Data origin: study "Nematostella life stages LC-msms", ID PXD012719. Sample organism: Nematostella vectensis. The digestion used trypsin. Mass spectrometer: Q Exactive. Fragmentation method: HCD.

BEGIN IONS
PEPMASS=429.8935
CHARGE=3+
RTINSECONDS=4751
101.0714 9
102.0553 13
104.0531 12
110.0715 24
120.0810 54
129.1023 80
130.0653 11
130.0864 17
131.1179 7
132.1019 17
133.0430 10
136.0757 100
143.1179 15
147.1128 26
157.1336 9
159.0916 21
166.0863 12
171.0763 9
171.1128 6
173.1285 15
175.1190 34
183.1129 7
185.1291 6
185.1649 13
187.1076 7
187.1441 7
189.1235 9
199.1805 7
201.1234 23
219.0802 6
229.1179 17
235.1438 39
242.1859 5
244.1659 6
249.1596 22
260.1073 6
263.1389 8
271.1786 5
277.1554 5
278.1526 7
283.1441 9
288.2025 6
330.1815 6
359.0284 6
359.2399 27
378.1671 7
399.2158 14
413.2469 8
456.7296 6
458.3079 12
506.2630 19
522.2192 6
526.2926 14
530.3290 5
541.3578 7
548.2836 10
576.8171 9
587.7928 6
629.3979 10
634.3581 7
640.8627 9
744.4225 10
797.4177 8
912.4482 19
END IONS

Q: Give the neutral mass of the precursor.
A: The expression (m/z − 1.00728) × 3 evaluates to 1286.659 Da.

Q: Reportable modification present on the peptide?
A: The answer is no.

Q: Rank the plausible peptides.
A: IYVDYKDIMK
Confidence in the match: confident

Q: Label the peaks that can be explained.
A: 104.0531 immonium M | 129.1023 y1-H2O | 130.0864 y1-NH3 | 136.0757 immonium Y | 147.1128 y1 | 249.1596 a2 | 277.1554 b2 | 278.1526 y2 | 378.1671 internal-YVD | 399.2158 y6++ | 456.7296 y7++ | 506.2630 y4 | 522.2192 internal-DYKD | 587.7928 y9++ | 634.3581 y5 | 797.4177 y6 | 912.4482 y7

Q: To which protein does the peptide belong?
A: Pentaxin (NEMVEDRAFT_v1g140859, A7T0V7), residues 26 to 35.

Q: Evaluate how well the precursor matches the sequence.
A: The calculated m/z comes out at 429.8933, for an error of +0.5 ppm.

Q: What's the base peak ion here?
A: The peak at m/z 136.0757 belongs to immonium Y, i.e. the immonium ion of tyrosine.